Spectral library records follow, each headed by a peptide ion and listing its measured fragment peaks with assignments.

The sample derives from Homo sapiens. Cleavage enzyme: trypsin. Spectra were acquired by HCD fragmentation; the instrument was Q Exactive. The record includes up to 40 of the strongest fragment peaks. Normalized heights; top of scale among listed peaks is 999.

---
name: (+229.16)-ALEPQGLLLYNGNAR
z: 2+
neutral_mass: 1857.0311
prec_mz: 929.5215
x: [1703.917, 1702.919, 1700.910, 1699.907, 1685.895, 1628.871, 1557.840, 1444.751, 1315.710, 1298.683, 1164.717, 1090.601, 1051.633, 938.553, 920.497, 825.467, 815.518, 807.409, 768.443, 694.326, 619.397, 543.334, 520.328, 515.339, 514.236, 417.220, 414.291, 413.236, 396.223, 386.296, 376.275, 301.207, 283.139, 273.212, 250.118, 248.181, 230.170, 226.118, 175.119, 138.055]
relInt: [212, 168, 269, 113, 65, 123, 160, 152, 999, 81, 67, 148, 127, 161, 136, 173, 228, 114, 68, 97, 56, 764, 93, 270, 60, 59, 483, 74, 83, 159, 58, 694, 64, 276, 66, 112, 586, 85, 155, 115]
ann: [null, null, null, null, null, null, "y14", "y13", "y12", "y12-NH3", "b9", "y10", "b8", "b7", "y8", "b6", null, "y7", "b5", "y6", null, "b3", null, "a3", "y5-NH3", "y4", "b2", null, "internal PQGL", "a2", null, "b1", "internal PQG", "a1", null, null, "cleaved tag", "internal PQ", "y1", null]
Confidence: confident

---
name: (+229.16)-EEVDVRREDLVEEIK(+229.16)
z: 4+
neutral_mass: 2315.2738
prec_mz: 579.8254
x: [1034.522, 959.599, 919.490, 747.445, 745.410, 727.377, 704.450, 702.351, 691.382, 673.372, 670.836, 644.346, 639.320, 631.325, 618.402, 604.388, 604.348, 587.323, 563.796, 538.984, 530.350, 504.334, 499.275, 489.360, 488.255, 475.344, 460.243, 453.235, 433.298, 430.286, 424.726, 420.757, 376.276, 359.213, 328.677, 324.687, 292.685, 248.181, 230.170, 201.123]
relInt: [87, 110, 180, 177, 69, 89, 122, 952, 250, 164, 232, 101, 110, 117, 175, 131, 99, 85, 78, 694, 159, 204, 74, 255, 185, 378, 132, 244, 74, 99, 78, 78, 999, 124, 813, 130, 159, 82, 457, 70]
ann: [null, "y6", null, "y4", null, "b10-NH3++", null, "b4", null, null, "b9-NH3++", null, null, null, "y3", null, null, "b3", null, "y11+++", null, null, null, "y2", "b2", null, null, "b9+++", null, null, null, null, "y1", "b1", null, null, null, null, "cleaved tag", null]
Confidence: confident

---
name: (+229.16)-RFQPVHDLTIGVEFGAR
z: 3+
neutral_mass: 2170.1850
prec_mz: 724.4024
x: [1315.685, 1177.622, 1062.594, 949.511, 857.521, 848.464, 840.495, 829.526, 812.498, 747.426, 735.379, 662.366, 661.398, 653.367, 644.373, 640.360, 611.849, 579.289, 555.307, 546.794, 533.341, 519.314, 516.314, 497.793, 483.796, 450.246, 449.214, 433.220, 429.264, 415.266, 386.271, 379.729, 344.250, 331.203, 317.206, 253.093, 248.181, 230.171, 175.119, 158.093]
relInt: [61, 222, 269, 258, 196, 215, 111, 393, 60, 79, 389, 72, 121, 178, 255, 64, 136, 68, 999, 142, 83, 91, 64, 201, 118, 244, 101, 74, 157, 418, 81, 257, 74, 94, 92, 210, 94, 62, 187, 75]
ann: [null, "y11", "y10", "y9", "b5", "y8", "b5-NH3", "a5", null, "b11++", "y7", null, "b3", "b9-H2O++", "b3-NH3", null, "b8++", "y5", "b7++", "b7-NH3++", "b2", null, "b2-NH3", "b6++", null, "y4", "internal PVHD", "y4-NH3", "b5++", null, "b1", "b4++", null, "b3++", null, "internal HD", null, "cleaved tag", "y1", "y1-NH3"]
Confidence: confident

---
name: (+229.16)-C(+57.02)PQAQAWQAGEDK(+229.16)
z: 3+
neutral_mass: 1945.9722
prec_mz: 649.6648
x: [1079.557, 1076.552, 1075.555, 1059.556, 948.539, 885.445, 876.465, 875.472, 863.444, 859.438, 857.447, 835.451, 814.407, 748.403, 703.379, 700.382, 686.349, 685.370, 677.366, 672.384, 617.342, 615.312, 586.339, 573.309, 491.303, 443.226, 436.198, 390.201, 376.275, 359.212, 343.678, 308.159, 298.118, 248.180, 230.170, 200.103, 187.087, 175.119, 159.092, 136.076]
relInt: [99, 108, 75, 47, 56, 236, 52, 51, 113, 60, 48, 91, 186, 186, 84, 197, 119, 63, 209, 48, 999, 172, 51, 49, 106, 54, 60, 178, 237, 99, 79, 103, 50, 143, 393, 57, 51, 187, 290, 113]
ann: [null, null, null, null, null, "b6", "y6", null, null, "y6-NH3", "a6", null, "b5", "y5", null, null, "b4", null, "y4", null, null, "b3", null, null, "y2", null, null, "b1", "y1", null, null, null, null, null, "cleaved tag", null, null, null, "Imm-W", null]
Confidence: confident